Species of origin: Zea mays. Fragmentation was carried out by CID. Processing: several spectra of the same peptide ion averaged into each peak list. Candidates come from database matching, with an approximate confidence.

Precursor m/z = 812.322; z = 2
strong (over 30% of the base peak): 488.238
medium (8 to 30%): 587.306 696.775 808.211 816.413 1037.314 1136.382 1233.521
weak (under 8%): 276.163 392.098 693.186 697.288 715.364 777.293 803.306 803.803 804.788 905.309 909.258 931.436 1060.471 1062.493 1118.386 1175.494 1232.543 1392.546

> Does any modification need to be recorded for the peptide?
Yes, list carbamidomethylation on C2 and carbamidomethylation on C3.

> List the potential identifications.
AC(cam)C(cam)GDEDTQVPDTR
Conf.: confident
Runners-up: n/a

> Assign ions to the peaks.
m/z 276.163: y2
m/z 392.098: b3
m/z 488.238: y4
m/z 587.306: y5
m/z 693.186: b6
m/z 696.775: y12 2+
m/z 697.288: y12 2+ M+1
m/z 715.364: y6
m/z 803.306: precursor-H2O 2+
m/z 803.803: precursor-NH3 2+
m/z 808.211: b7
m/z 816.413: y7
m/z 909.258: b8
m/z 931.436: y8
m/z 1037.314: b9
m/z 1060.471: y9
m/z 1136.382: b10
m/z 1175.494: y10
m/z 1392.546: y12

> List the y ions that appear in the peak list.
y2, y4, y5, y6, y7, y8, y9, y10 and y12.

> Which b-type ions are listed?
b3, b6, b7, b8, b9 and b10.

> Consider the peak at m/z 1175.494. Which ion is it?
That's y10 at m/z 1175.494, in other words the last 10 residues (DEDTQVPDTR), charge 1+.